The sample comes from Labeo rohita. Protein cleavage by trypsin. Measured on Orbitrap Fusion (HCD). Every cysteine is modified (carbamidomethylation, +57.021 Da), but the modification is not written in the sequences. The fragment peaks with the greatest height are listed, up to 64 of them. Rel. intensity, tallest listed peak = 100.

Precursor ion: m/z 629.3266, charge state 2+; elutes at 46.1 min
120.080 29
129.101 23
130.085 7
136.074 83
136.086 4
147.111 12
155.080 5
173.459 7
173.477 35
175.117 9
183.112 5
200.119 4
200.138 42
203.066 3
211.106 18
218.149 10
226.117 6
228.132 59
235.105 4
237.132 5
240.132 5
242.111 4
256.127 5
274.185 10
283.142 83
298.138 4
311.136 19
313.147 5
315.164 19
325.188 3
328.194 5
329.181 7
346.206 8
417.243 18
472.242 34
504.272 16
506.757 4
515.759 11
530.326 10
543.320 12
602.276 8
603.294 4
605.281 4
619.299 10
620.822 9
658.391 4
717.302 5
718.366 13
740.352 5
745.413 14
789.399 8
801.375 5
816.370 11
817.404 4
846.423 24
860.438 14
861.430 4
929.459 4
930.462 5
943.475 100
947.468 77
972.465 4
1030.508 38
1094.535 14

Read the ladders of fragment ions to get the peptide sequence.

Neutral mass 1256.639 Da (precursor m/z 629.3266, 2+).

Starting from water plus a proton (19.018), the y series reads from the C-terminus:
y1 175.117: +156.099 = R
y2 274.185: +99.068 = V
y4 504.272: +230.087 = maybe E + T; order not shown
y5 619.299: +115.027 = D
y6 718.366: +99.067 = V
y7 789.399: +71.033 = A
y8 846.423: +57.024 = G
y9 943.475: +97.052 = P
y10 1030.508: +87.033 = S
Mass difference, last y ion to MH+: 227.14 = maybe A + R, or L/I + N, or Q + V; order not shown

b fragments, read from the N-terminus, starting with one proton (1.007):
b2 228.132: +227.125 = maybe A + R, or L/I + N, or Q + V; order not shown
b3 315.164: +87.032 = S

Together the steps give (227.125 Da)SPGAVD(230.087 Da)VR, with each open stretch written as its mass.

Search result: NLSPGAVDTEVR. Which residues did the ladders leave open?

Gap 227.125 -> NL (227.127)
Gap 230.087 -> TE (230.090)
Whole peptide: calculated 1256.636 Da, measured 1256.639.

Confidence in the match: very high, 99%
Identified fragments:
- 175.12: y1
- 274.19: y2
- 504.27: y4
- 619.30: y5
- 718.37: y6
- 789.40: y7
- 846.42: y8
- 943.48: y9
- 472.24: y9^2+
- 1030.51: y10
- 515.76: y10^2+
- 228.13: b2
- 315.16: b3
- 602.28: y5-17
- 506.76: y10-18^2+
- 211.11: b2-17
- 298.14: b3-17
- 200.14: a2
- 155.08: internal PG
- 226.12: internal PGA
- 242.11: internal SPG
- 313.15: internal SPGA